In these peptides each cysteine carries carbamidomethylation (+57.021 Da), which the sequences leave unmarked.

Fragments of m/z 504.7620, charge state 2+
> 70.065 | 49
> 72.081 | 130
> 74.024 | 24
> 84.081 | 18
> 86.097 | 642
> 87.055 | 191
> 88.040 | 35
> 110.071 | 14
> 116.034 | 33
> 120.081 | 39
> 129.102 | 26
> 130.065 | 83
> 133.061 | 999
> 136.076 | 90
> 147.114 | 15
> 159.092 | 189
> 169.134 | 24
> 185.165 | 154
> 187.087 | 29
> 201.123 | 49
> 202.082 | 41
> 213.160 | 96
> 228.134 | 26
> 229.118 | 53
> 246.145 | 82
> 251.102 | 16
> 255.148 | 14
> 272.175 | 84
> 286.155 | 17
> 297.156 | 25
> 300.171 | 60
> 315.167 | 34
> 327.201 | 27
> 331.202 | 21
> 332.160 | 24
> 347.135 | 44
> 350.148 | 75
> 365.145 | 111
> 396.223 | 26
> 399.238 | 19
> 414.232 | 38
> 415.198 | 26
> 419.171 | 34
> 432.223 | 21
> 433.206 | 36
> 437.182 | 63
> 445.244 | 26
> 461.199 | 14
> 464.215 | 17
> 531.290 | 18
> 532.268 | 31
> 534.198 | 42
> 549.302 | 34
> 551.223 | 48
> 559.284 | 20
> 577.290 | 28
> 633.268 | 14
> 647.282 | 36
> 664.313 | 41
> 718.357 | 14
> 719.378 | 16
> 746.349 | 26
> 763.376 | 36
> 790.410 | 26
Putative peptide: VLNSYWIN
Reliability: firm
Modifications: none; Chemical formula: C48H69N11O13; Backbone bonds with an ion: 6 of 7; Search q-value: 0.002; Organism: Sordaria macrospora; Neutral mass: 1007.509 Da
Interpreted peaks:
> 70.065 | 49 (?)
> 72.081 | 130 (immonium V)
> 74.024 | 24 (?)
> 84.081 | 18 (?)
> 86.097 | 642 (immonium L/I)
> 87.055 | 191 (immonium N)
> 88.040 | 35 (?)
> 110.071 | 14 (?)
> 116.034 | 33 (y1-NH3)
> 120.081 | 39 (?)
> 129.102 | 26 (?)
> 130.065 | 83 (?)
> 133.061 | 999 (y1)
> 136.076 | 90 (immonium Y)
> 147.114 | 15 (?)
> 159.092 | 189 (immonium W)
> 169.134 | 24 (?)
> 185.165 | 154 (a2)
> 187.087 | 29 (?)
> 201.123 | 49 (?)
> 202.082 | 41 (internal NS)
> 213.160 | 96 (b2)
> 228.134 | 26 (y2-H2O)
> 229.118 | 53 (y2-NH3)
> 246.145 | 82 (y2)
> 251.102 | 16 (internal SY)
> 255.148 | 14 (?)
> 272.175 | 84 (internal WI-CO)
> 286.155 | 17 (?)
> 297.156 | 25 (internal LNS-H2O)
> 300.171 | 60 (internal WI)
> 315.167 | 34 (internal LNS)
> 327.201 | 27 (b3)
> 331.202 | 21 (?)
> 332.160 | 24 (?)
> 347.135 | 44 (internal NSY-H2O)
> 350.148 | 75 (internal YW)
> 365.145 | 111 (internal NSY)
> 396.223 | 26 (b4-H2O)
> 399.238 | 19 (?)
> 414.232 | 38 (b4)
> 415.198 | 26 (y3-NH3)
> 419.171 | 34 (internal SYW-H2O)
> 432.223 | 21 (y3)
> 433.206 | 36 (?)
> 437.182 | 63 (internal SYW)
> 445.244 | 26 (?)
> 461.199 | 14 (?)
> 464.215 | 17 (?)
> 531.290 | 18 (?)
> 532.268 | 31 (?)
> 534.198 | 42 (?)
> 549.302 | 34 (a5)
> 551.223 | 48 (internal NSYW)
> 559.284 | 20 (b5-H2O)
> 577.290 | 28 (b5)
> 633.268 | 14 (?)
> 647.282 | 36 (?)
> 664.313 | 41 (y5-H2O)
> 718.357 | 14 (?)
> 719.378 | 16 (?)
> 746.349 | 26 (b6-NH3)
> 763.376 | 36 (b6)
> 790.410 | 26 (?)

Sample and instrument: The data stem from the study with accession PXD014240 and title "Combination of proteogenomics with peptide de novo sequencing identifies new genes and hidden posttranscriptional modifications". Material from Sordaria macrospora was analysed. Sample conditions: strain: R19027 (wild type); genotype: wild type; genome: PRJNA391581; material: mycelium; time: 7 days; medium: BMM liquid medium; method: trypsin digestion, pH 8. Cleavage enzyme: trypsin.